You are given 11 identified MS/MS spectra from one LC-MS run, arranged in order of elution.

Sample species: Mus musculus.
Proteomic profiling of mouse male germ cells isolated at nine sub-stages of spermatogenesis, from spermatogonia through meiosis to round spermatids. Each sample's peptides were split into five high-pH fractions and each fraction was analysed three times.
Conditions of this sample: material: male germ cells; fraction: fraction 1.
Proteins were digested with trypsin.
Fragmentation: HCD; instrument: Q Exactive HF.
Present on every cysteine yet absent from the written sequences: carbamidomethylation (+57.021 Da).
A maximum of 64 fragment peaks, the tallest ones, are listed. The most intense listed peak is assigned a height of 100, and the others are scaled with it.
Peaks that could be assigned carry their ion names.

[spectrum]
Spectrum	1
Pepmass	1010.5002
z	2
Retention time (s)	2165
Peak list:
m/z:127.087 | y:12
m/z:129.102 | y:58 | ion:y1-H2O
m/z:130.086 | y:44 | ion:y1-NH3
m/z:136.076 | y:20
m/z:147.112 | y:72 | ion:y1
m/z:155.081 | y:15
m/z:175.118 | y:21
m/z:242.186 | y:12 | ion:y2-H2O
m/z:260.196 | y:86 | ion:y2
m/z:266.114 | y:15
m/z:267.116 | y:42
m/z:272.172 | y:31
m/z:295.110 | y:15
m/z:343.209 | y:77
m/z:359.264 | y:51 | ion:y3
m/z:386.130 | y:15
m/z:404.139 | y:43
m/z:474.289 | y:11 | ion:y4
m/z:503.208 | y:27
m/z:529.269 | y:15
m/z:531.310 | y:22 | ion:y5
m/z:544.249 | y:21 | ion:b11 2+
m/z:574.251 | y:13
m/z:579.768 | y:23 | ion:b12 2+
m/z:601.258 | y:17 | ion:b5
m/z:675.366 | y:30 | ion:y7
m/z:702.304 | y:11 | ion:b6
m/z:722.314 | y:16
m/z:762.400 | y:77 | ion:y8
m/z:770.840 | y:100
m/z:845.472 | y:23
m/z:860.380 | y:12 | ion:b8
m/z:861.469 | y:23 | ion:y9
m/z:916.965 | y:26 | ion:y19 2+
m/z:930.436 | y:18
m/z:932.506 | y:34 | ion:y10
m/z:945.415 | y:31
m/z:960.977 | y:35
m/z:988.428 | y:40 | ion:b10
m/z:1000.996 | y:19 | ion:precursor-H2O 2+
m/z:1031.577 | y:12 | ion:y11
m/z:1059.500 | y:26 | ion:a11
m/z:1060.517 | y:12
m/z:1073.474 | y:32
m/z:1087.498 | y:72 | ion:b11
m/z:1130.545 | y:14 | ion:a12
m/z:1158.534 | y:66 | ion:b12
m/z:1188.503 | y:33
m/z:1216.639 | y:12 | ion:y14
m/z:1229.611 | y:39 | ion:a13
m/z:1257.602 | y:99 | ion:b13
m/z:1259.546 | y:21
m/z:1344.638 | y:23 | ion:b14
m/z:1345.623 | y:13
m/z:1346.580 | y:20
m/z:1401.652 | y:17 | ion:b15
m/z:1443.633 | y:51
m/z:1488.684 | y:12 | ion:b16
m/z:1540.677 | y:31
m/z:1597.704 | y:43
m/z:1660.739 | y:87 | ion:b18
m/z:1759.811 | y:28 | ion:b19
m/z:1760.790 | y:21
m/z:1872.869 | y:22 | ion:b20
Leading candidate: ADREETTGGAVAVSGSGDVLK as its M+1 isotope (prob. 99%)

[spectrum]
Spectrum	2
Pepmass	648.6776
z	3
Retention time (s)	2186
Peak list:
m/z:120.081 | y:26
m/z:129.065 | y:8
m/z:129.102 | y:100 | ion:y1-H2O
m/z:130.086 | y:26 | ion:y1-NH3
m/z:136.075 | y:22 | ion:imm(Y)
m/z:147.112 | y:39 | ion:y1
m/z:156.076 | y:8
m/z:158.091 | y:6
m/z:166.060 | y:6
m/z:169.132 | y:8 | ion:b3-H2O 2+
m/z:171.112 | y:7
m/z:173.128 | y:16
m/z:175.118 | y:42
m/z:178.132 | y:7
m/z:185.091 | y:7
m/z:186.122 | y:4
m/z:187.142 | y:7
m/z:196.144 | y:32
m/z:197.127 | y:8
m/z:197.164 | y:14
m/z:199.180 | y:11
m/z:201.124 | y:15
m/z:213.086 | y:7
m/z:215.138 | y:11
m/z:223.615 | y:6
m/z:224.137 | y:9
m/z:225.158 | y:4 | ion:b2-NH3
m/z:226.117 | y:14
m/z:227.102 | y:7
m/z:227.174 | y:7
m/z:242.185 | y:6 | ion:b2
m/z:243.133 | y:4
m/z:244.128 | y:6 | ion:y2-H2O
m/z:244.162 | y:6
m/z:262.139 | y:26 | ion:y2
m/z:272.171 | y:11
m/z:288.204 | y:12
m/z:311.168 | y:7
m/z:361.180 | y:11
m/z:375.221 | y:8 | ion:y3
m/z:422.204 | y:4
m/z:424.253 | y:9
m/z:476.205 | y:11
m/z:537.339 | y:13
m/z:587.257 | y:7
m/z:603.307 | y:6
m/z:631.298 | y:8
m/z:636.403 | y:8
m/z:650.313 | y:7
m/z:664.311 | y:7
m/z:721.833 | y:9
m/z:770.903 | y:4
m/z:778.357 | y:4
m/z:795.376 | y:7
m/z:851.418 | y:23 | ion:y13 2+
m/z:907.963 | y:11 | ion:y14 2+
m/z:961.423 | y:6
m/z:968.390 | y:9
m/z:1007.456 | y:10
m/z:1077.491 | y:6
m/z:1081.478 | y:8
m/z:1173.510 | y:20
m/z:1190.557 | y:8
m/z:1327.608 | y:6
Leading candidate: KLIEQYELREEHIDK as its M+1 isotope (prob. 90%)

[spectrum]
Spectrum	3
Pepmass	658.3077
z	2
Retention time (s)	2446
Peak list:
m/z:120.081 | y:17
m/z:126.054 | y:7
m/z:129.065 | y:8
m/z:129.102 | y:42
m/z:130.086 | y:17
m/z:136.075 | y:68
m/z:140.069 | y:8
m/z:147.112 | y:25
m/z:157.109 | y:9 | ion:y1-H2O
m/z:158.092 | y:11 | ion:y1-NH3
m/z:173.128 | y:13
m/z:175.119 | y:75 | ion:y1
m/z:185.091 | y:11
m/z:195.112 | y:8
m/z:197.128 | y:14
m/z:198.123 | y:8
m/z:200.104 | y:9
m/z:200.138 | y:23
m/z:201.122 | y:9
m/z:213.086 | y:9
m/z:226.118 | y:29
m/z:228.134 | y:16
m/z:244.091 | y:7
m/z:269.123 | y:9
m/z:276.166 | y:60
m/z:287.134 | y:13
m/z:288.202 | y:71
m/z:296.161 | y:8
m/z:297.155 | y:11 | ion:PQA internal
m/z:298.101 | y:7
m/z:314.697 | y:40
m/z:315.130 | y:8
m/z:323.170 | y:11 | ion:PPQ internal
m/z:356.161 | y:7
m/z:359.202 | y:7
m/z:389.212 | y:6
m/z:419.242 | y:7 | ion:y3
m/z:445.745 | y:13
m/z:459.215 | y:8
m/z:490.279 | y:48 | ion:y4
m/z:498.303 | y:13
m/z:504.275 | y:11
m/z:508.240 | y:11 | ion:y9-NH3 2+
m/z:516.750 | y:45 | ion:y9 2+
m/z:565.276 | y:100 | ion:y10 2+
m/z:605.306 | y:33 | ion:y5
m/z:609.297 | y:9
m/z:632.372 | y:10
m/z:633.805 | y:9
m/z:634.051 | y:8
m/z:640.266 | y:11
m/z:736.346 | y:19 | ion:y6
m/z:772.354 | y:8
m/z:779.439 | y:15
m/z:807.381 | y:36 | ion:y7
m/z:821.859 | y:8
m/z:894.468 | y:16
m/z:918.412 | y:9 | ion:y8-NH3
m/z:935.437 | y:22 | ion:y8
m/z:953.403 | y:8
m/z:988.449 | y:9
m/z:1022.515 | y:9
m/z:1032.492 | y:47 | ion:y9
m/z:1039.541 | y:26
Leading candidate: ADPPQAMN(deam)ALMR (prob. 99%)

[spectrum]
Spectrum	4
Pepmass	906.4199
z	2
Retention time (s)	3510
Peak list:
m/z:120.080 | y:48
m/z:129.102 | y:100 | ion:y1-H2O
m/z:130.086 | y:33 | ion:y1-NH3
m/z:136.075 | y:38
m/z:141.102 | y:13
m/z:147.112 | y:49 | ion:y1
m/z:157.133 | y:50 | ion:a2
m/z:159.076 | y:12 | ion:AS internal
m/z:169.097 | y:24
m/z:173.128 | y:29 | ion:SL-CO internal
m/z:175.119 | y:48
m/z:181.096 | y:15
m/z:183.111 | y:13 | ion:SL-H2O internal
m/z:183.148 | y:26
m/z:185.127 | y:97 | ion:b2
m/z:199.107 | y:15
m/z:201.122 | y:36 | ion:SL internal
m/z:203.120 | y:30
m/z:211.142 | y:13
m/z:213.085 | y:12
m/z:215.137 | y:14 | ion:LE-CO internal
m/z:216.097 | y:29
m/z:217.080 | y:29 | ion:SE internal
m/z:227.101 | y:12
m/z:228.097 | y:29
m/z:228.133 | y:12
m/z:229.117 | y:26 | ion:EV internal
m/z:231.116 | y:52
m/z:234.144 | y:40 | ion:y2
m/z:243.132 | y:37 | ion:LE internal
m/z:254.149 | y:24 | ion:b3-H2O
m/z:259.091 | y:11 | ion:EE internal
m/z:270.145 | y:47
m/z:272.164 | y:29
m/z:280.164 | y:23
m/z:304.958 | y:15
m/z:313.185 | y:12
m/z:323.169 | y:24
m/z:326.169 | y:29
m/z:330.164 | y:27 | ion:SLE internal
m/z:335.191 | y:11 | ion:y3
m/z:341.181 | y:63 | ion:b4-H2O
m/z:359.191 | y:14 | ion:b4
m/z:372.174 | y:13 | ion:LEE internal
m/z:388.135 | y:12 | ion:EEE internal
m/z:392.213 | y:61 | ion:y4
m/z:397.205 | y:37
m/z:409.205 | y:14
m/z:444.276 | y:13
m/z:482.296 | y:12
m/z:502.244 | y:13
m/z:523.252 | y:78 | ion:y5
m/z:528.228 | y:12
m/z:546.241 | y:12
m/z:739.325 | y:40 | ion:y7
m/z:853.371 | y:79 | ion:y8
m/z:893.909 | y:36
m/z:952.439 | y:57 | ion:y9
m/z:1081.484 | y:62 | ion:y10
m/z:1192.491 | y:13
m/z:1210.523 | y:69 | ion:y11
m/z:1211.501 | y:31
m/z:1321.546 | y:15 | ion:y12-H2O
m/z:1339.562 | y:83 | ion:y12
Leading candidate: IASSLEEEVNSEMGTSK as its M+1 isotope (prob. 99%)

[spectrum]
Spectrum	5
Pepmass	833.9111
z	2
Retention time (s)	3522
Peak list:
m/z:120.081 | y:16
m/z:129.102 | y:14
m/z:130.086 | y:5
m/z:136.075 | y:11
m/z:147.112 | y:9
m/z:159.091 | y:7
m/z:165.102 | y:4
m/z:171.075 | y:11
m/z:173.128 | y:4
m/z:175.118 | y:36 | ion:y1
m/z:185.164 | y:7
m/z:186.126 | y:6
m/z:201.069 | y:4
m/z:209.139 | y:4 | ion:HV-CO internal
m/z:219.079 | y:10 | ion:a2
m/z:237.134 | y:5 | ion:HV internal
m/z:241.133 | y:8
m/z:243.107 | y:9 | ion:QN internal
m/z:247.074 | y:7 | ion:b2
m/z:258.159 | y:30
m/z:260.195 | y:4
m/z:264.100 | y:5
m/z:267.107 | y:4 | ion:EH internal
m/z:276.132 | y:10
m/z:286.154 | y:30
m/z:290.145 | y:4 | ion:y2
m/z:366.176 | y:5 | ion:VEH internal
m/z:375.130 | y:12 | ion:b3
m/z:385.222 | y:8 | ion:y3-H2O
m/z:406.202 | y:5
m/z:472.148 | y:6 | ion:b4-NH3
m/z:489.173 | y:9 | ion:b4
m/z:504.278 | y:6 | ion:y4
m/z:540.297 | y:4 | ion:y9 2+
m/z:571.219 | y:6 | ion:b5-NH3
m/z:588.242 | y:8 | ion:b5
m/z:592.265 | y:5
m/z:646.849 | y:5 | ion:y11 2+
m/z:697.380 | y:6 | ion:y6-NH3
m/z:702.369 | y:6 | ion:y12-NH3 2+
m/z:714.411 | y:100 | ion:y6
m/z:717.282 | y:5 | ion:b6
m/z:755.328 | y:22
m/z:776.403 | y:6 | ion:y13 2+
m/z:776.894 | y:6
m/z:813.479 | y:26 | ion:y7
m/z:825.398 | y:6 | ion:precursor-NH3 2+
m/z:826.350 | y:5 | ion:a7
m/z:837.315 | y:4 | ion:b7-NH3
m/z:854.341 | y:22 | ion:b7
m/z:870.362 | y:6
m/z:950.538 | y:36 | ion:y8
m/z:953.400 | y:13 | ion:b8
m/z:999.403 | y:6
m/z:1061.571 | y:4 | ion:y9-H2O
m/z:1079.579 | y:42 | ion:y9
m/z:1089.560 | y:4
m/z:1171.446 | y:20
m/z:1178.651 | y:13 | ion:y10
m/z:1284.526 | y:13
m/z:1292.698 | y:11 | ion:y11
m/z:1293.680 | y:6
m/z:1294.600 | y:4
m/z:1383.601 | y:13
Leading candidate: N(deam)MQNVEHVPLTLDR (prob. 98%)

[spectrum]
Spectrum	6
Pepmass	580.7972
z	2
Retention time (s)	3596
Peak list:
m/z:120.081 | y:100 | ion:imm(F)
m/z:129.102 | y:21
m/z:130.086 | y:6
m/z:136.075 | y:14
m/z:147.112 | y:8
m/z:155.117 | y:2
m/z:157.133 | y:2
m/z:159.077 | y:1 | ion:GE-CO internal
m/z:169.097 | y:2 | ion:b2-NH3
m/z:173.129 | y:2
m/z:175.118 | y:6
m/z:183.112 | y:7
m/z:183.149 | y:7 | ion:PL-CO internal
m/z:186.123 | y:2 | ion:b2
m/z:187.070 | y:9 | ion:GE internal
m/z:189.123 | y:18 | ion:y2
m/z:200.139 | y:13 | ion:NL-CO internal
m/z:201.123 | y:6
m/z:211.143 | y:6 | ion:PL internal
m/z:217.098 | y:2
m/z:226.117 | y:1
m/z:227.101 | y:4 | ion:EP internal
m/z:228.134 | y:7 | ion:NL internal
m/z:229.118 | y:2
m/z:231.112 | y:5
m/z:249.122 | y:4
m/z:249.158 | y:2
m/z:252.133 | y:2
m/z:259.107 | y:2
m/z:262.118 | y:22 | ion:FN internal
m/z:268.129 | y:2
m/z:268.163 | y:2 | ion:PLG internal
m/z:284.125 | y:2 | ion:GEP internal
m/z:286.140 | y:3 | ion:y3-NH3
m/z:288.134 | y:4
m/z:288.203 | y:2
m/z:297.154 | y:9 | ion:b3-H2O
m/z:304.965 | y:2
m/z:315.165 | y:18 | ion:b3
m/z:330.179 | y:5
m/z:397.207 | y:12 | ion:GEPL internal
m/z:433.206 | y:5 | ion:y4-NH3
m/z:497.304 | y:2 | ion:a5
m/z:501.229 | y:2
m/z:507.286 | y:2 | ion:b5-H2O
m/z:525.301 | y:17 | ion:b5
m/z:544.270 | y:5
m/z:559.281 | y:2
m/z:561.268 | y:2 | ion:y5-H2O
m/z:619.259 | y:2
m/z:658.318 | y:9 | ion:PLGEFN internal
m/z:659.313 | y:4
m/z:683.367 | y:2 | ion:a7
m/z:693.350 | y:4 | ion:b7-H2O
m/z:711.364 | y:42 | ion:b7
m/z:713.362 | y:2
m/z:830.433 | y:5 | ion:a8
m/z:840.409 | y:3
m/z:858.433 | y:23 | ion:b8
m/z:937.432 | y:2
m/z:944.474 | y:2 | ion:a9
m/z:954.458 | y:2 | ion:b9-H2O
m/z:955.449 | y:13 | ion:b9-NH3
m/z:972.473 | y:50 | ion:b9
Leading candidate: KGEPLGEFNLG (prob. 99%)

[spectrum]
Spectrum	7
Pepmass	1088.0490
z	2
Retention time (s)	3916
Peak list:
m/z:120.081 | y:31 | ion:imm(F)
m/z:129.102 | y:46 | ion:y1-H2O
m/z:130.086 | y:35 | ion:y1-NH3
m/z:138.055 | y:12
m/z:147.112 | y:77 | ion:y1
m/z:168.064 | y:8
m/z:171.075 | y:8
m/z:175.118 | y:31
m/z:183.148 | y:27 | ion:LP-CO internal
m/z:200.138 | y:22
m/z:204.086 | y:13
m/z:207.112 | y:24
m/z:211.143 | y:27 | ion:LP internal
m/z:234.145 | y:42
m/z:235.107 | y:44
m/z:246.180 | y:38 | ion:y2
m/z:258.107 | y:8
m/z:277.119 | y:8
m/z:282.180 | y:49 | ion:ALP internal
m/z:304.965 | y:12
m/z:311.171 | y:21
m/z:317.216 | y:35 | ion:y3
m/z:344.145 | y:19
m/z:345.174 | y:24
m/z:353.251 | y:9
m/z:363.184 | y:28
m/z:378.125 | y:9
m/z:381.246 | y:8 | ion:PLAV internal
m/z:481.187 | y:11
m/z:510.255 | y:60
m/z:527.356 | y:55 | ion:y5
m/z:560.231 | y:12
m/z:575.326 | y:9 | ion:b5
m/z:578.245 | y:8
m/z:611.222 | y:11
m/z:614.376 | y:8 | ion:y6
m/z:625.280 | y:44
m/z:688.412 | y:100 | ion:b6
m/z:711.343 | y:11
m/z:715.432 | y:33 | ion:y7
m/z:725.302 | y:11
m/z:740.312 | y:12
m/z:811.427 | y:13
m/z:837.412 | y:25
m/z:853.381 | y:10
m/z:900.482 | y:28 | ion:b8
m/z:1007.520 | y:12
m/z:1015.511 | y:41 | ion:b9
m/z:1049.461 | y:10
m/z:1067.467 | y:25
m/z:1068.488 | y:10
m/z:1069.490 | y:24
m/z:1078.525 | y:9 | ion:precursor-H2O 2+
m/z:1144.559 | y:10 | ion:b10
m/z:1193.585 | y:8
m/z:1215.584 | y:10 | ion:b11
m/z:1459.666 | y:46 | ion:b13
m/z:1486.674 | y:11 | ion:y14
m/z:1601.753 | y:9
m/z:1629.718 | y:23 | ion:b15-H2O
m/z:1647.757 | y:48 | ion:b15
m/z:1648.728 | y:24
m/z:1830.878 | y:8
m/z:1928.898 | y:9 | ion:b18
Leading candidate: RVTFALPDDEAEDTSPLAVK as its M+1 isotope (prob. 99%)

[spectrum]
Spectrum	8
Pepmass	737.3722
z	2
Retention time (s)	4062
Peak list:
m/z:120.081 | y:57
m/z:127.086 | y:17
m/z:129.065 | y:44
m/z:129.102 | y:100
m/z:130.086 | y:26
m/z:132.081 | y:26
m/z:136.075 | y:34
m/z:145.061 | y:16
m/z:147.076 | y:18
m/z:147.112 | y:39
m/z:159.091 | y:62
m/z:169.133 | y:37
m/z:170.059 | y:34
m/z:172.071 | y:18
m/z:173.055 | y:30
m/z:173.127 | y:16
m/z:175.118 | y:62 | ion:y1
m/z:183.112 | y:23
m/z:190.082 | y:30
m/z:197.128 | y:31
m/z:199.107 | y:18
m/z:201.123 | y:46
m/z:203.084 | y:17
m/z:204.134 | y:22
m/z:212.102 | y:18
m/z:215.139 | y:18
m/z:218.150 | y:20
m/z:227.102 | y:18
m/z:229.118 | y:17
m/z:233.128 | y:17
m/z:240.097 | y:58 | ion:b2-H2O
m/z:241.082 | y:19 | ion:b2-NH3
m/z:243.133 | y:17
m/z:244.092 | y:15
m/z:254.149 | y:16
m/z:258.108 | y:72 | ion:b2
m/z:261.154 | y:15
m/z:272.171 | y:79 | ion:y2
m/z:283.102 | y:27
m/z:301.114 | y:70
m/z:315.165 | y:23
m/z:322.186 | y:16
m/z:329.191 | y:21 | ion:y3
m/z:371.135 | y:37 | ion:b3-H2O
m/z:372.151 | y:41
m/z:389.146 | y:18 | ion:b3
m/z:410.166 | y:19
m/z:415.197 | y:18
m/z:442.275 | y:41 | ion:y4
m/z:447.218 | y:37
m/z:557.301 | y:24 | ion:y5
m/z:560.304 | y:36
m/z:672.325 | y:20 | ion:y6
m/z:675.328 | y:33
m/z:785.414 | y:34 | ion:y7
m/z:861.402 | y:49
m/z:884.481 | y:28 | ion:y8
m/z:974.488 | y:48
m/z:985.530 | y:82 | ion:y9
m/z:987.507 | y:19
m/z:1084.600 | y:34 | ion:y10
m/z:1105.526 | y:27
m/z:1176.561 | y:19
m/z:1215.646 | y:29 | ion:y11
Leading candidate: EQMVTVIDDLGPR as its M+1 isotope (prob. 99%)

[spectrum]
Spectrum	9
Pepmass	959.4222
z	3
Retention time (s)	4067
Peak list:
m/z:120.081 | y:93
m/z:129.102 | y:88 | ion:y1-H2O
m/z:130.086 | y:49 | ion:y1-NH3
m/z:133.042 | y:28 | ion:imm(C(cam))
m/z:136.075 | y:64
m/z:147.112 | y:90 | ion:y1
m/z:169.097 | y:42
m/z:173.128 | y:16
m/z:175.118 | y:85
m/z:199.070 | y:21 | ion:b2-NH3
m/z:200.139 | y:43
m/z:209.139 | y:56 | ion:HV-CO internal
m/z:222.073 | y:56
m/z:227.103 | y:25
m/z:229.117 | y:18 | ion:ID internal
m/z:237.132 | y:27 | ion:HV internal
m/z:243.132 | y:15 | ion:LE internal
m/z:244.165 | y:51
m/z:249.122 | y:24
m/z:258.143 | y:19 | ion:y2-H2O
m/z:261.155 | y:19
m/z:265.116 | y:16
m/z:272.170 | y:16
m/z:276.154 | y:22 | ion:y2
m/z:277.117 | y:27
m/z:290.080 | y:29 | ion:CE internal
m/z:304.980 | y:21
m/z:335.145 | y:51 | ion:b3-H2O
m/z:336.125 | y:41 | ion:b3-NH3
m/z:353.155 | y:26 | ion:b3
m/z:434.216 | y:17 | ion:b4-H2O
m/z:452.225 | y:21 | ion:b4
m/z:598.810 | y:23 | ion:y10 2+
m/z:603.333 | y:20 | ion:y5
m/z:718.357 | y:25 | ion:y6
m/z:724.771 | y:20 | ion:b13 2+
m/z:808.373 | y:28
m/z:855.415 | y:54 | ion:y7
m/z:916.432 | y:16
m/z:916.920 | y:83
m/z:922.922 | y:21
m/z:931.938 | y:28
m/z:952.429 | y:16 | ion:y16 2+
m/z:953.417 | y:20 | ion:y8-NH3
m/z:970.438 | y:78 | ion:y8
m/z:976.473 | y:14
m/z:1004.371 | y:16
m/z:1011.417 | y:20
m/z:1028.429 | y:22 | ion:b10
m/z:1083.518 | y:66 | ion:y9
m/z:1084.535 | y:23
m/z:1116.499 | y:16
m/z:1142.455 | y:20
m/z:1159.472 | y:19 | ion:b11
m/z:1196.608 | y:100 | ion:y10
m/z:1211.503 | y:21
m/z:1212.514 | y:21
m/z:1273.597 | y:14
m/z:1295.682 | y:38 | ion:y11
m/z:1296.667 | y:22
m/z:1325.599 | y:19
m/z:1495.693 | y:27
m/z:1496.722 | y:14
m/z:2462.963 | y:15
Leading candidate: QSHVTSDDTGMCEMVLIDHDVDLEK as its M+2 isotope (prob. 99%)

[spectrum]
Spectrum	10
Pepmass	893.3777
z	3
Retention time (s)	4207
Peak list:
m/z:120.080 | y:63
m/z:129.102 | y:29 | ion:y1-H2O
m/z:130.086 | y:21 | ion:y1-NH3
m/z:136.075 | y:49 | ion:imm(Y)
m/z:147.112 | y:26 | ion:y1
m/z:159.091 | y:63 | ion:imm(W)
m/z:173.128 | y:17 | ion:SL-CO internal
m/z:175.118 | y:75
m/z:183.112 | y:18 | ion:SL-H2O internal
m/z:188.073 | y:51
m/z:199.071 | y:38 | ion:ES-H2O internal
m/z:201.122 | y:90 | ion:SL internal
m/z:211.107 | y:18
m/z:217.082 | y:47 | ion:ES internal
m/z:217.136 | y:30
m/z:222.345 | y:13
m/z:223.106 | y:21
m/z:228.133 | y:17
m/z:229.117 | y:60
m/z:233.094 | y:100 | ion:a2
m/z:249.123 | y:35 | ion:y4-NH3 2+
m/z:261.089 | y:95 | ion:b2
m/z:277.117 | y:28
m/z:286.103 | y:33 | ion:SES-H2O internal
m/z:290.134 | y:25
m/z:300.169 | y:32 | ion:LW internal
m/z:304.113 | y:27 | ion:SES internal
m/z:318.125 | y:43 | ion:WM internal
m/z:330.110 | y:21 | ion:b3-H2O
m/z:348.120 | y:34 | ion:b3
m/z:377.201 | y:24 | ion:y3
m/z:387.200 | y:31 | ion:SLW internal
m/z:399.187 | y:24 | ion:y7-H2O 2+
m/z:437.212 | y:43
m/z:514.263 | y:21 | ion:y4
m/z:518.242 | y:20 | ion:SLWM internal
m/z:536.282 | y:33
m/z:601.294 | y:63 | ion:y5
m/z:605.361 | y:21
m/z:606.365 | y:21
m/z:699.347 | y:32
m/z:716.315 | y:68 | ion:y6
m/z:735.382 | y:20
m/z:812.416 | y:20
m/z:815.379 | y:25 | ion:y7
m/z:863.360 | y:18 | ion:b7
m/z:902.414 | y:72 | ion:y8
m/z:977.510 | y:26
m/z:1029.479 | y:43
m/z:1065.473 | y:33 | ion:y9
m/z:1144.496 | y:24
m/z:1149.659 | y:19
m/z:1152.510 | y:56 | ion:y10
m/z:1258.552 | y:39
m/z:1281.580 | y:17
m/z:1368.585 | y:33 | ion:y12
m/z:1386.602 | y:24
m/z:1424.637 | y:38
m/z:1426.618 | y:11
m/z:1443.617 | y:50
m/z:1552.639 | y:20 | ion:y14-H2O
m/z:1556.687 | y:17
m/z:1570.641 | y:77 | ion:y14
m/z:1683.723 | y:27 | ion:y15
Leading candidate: MESESLWMISDSESYSVDSHTEK as its M+1 isotope (prob. 99%)

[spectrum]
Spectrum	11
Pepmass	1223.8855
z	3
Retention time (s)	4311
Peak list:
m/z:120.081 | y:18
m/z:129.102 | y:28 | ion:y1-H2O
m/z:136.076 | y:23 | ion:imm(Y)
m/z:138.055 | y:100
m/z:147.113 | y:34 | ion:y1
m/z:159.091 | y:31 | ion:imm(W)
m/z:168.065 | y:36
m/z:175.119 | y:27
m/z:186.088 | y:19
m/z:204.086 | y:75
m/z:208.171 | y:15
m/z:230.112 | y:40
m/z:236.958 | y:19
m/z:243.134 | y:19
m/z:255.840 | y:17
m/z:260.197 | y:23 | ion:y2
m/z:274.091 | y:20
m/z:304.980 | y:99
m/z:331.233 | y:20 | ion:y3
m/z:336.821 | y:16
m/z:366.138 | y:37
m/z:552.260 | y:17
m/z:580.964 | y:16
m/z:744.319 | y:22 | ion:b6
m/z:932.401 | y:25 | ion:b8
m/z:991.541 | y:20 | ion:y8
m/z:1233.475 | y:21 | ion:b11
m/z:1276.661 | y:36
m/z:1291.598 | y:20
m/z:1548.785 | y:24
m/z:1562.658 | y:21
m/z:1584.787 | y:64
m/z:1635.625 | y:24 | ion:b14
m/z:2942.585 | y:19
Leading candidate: DVRDEESTGDESWEQTQEGDVGDLYQQQLALK as its M+1 isotope (prob. 85%)